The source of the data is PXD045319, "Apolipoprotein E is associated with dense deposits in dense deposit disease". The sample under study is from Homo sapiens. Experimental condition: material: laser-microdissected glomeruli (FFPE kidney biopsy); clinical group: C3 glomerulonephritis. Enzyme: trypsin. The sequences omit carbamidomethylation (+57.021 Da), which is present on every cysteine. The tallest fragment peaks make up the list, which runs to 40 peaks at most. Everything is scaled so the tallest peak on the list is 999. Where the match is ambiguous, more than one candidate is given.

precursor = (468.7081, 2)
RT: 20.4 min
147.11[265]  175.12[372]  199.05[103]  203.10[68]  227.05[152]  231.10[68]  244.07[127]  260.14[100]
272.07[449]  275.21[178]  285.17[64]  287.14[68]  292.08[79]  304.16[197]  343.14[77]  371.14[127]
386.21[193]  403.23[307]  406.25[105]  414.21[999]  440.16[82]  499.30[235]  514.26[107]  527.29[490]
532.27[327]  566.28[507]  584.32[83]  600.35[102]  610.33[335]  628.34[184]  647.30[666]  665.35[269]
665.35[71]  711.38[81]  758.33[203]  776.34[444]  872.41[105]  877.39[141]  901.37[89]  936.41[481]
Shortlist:
  CQ[-17.0265]VCMKK, 90%
Bond coverage: 5 of 6 | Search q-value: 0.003 | Protein: Collagen alpha-3(IV) chain (COL4A3, Q01955) | Residues: 1662-1668 | Order not shown by the fragments: C1-Q2
Peak annotations:
147.11[265](y1)  175.12[372](n/a)  199.05[103](n/a)  203.10[68](n/a)  227.05[152](n/a)  231.10[68](n/a)  244.07[127](a2)  260.14[100](n/a)
272.07[449](b2)  275.21[178](y2)  285.17[64](n/a)  287.14[68](n/a)  292.08[79](n/a)  304.16[197](n/a)  343.14[77](a3)  371.14[127](b3)
386.21[193](n/a)  403.23[307](n/a)  406.25[105](y3)  414.21[999](n/a)  440.16[82](n/a)  499.30[235](n/a)  514.26[107](n/a)  527.29[490](n/a)
532.27[327](n/a)  566.28[507](y4)  584.32[83](n/a)  600.35[102](n/a)  610.33[335](n/a)  628.34[184](n/a)  647.30[666](n/a)  665.35[269](y5)
665.35[71](n/a)  711.38[81](n/a)  758.33[203](n/a)  776.34[444](n/a)  872.41[105](n/a)  877.39[141](n/a)  901.37[89](n/a)  936.41[481](precursor)